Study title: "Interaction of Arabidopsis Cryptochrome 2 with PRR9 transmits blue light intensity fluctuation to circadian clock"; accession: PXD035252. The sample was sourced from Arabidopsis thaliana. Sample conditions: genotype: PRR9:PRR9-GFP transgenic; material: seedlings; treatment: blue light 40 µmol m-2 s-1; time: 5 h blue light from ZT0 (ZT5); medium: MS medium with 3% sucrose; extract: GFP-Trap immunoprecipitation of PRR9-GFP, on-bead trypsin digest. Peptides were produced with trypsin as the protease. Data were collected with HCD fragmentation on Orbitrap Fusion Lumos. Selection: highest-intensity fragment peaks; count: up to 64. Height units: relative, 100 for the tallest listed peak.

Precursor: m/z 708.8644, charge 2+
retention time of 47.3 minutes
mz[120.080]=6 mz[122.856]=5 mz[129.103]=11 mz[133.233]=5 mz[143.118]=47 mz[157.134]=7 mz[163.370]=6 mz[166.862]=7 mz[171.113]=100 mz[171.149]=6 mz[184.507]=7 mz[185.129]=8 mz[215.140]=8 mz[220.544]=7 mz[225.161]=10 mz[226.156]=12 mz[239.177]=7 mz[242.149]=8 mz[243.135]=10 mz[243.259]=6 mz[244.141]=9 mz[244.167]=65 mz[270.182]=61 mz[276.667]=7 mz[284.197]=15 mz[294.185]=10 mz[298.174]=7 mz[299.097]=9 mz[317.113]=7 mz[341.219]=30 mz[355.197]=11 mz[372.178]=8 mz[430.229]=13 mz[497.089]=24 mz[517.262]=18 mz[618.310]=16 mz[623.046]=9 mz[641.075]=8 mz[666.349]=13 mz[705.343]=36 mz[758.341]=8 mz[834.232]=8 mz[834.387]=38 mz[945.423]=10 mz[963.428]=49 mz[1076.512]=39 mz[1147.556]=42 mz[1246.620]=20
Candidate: AVVALEESTSGEPK
Match confidence: firm
Mods: none; Elemental formula: C60H101N15O24; Precursor mass error: -0.1 ppm; Backbone bonds with an ion: 10 of 13; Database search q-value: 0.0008
Fragment ions: y2 (244.167) | y4 (430.229) | y5 (517.262) | y6 (618.310) | y7 (705.343) | y8 (834.387) | y9 (963.428) | y10 (1076.512) | y11 (1147.556) | y12 (1246.620) | b2 (171.113) | b3 (270.182) | b4 (341.219) | y1-18 (129.103) | y2-18 (226.156) | y3-18 (355.197) | y9-18 (945.423) | a2 (143.118) | int(AL-28) (157.134) | int(AL) (185.129) | int(LE-28) (215.140) | int(LE) (243.135) | int(VAL) (284.197) | int(LEE) (372.178)